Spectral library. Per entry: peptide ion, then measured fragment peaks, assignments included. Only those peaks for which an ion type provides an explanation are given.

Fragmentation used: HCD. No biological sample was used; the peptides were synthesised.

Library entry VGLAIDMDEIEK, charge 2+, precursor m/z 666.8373
```
129.102 -> 54 [a2]
130.086 -> 16 [y1-NH3]
143.118 -> 28 [int. GL-CO]
147.112 -> 35 [y1]
157.097 -> 58 [b2]
157.133 -> 47 [int. LA-CO]
171.112 -> 25 [int. GL]
185.128 -> 27 [int. LA]
215.139 -> 9 [int. EI-CO]
219.079 -> 11 [int. DM-CO]
229.117 -> 10 [int. ID]
242.149 -> 56 [int. GLA]
243.132 -> 8 [int. EI]
245.076 -> 36 [int. DE]
247.074 -> 17 [int. DM]
258.143 -> 31 [y2-H2O]
270.180 -> 95 [b3]
276.153 -> 41 [y2]
300.154 -> 20 [int. AID]
313.222 -> 31 [a4]
341.218 -> 34 [b4]
355.233 -> 8 [int. GLAI]
358.159 -> 20 [int. DEI]
362.100 -> 40 [int. DMD]
376.115 -> 27 [int. MDE]
389.239 -> 40 [y3]
475.183 -> 14 [int. IDMD]
489.201 -> 11 [int. MDEI]
491.143 -> 64 [int. DMDE]
500.273 -> 11 [y4-H2O]
518.283 -> 34 [y4]
633.308 -> 26 [y5]
764.345 -> 47 [y6]
879.373 -> 100 [y7]
992.458 -> 56 [y8]
1063.494 -> 57 [y9]
1233.609 -> 19 [y11]
```
Assignment confidence: almost certain

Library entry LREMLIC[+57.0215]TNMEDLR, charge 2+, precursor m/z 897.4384
```
175.119 -> 11 [y1]
253.165 -> 4 [b2-NH3]
270.191 -> 3 [b2]
288.203 -> 100 [y2]
403.230 -> 4 [y3]
626.331 -> 4 [b5-NH3]
756.443 -> 3 [b6]
840.892 -> 3 [y13++]
888.439 -> 17 [prec-H2O++]
888.928 -> 35 [prec-NH3++]
1038.433 -> 5 [y8]
1391.652 -> 5 [b11]
1506.675 -> 76 [b12]
1524.691 -> 6 [y12]
1619.770 -> 7 [b13]
```
Assignment confidence: almost certain

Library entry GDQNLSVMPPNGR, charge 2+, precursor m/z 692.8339
```
101.070 -> 7 [imm Q]
104.052 -> 2 [imm M]
173.055 -> 7 [b2]
175.119 -> 12 [y1]
200.138 -> 6 [int. NL-CO]
228.133 -> 5 [int. NL]
232.140 -> 5 [y2]
243.108 -> 6 [int. QN]
398.131 -> 5 [b4-NH3]
415.158 -> 9 [b4]
426.204 -> 5 [y4-NH3]
443.235 -> 11 [y4]
511.217 -> 5 [b5-NH3]
523.259 -> 21 [y5-NH3]
528.243 -> 9 [b5]
540.288 -> 100 [y5]
671.329 -> 39 [y6]
770.401 -> 29 [y7]
857.428 -> 71 [y8]
970.521 -> 14 [y9]
1084.558 -> 5 [y10]
```
Assignment confidence: almost certain

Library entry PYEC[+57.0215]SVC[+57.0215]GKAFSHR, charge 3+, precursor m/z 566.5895
```
136.075 -> 5 [imm Y]
175.118 -> 8 [y1]
200.138 -> 8 [int. KA]
233.128 -> 31 [a2]
261.123 -> 27 [b2]
390.161 -> 10 [b3]
546.282 -> 10 [y4]
560.586 -> 40 [prec-H2O+++]
560.920 -> 51 [prec-NH3+++]
574.787 -> 6 [y10++]
575.287 -> 6 [y10++ iso1]
576.746 -> 6 [b10++]
617.314 -> 18 [y5]
654.801 -> 29 [y11++]
710.316 -> 11 [y12-H2O++]
719.321 -> 100 [y12++]
800.855 -> 57 [y13++]
```
Assignment confidence: almost certain

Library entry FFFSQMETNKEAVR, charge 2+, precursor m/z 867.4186
```
120.082 -> 5 [imm F]
175.118 -> 13 [y1]
267.150 -> 14 [a2]
295.145 -> 19 [b2]
345.225 -> 10 [y3]
442.212 -> 8 [b3]
474.272 -> 9 [y4]
646.819 -> 24 [y11++]
720.351 -> 51 [y12++]
788.352 -> 7 [b6]
793.890 -> 15 [y13++]
817.453 -> 10 [y7]
858.412 -> 82 [prec-H2O++]
858.905 -> 100 [prec-NH3++]
917.383 -> 9 [b7]
946.502 -> 19 [y8]
1077.537 -> 27 [y9]
1292.636 -> 17 [y11]
1389.594 -> 7 [b11]
1439.710 -> 9 [y12]
```
Assignment confidence: almost certain